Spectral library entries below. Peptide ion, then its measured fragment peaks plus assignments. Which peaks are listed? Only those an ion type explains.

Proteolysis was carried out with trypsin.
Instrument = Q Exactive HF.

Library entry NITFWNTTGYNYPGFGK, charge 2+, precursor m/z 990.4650
159.091	118	W immonium
200.138	494	a2
204.133	75	y2
228.133	493	b2
249.122	56	int. TF
311.172	498	b3-H2O
329.180	109	b3
408.221	89	y4
458.239	124	b4-H2O
505.275	999	y5
668.335	206	y6
782.381	79	y7
1002.471	113	y9
1204.561	232	y11
1318.604	91	y12
1504.672	100	y13
Reliability: 99%

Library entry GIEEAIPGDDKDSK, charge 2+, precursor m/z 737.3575
171.112	62	b2
234.145	57	y2
241.082	36	int. EE-H2O
259.093	79	int. EE
300.155	53	b3
312.118	44	int. EEA-H2O
330.130	183	int. EEA
385.135	69	int. PGDD
472.241	69	a5
477.266	79	y4
500.237	215	b5
764.346	63	y7
843.378	62	y8-H2O
861.393	999	y8
974.483	60	y9
Reliability: 99%

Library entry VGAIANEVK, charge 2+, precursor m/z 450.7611
157.097	775	b2
200.140	84	a3
228.134	412	b3
242.149	103	int. GAI
246.181	271	y2
315.129	462	int. ANE
357.213	118	y3-H2O
428.215	103	int. IANE
489.267	297	y4
560.302	875	y5
673.391	358	y6
744.426	342	y7
801.443	999	y8
Reliability: 99%